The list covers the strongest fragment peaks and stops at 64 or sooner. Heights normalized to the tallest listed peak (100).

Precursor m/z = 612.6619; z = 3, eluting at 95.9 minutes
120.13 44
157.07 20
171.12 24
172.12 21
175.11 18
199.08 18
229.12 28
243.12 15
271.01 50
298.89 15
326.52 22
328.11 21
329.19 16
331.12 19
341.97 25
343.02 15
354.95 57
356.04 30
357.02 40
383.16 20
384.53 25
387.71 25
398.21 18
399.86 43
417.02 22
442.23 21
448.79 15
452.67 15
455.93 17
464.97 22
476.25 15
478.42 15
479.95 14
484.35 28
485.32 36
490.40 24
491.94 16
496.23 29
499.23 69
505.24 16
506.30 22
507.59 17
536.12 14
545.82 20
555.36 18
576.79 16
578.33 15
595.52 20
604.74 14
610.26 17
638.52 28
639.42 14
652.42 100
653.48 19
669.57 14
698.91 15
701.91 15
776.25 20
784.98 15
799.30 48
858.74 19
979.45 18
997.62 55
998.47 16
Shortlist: {"NGVEVVGLAPTFPGGFFK": "90%"}
Modifications: none; Theoretical neutral mass: 1834.9618 Da; Precursor error: +1.1 ppm; Cleavages seen: 6 of 17; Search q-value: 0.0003; Protein match: SAM-dependent methyltransferase (BK022_17430, A0A1S1P4Z0); Position in protein: 193-210; Order not shown by the fragments: N1-V3, E4-V5, V6-A9, P10-T11, G14-K18
Labelled peaks: imm F at 120.13, a3 at 243.12, b3 at 271.01, b4-NH3 at 383.16, b5 or y9 2+ at 499.23, y5 at 555.36, y6 at 652.42, y6 13C at 653.48, y13 2+ at 669.57, y7 at 799.30, y9 at 997.62, y9 13C at 998.47

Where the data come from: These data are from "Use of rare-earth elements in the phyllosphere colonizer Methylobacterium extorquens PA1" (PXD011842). The sample originates from Methylorubrum extorquens PA1. The sample: strain: PA1; material: bacterial cells. The digest was prepared with trypsin. MS2 spectra: HCD, acquired on Orbitrap Fusion. Expect fragment mass errors of up to 0.5 m/z.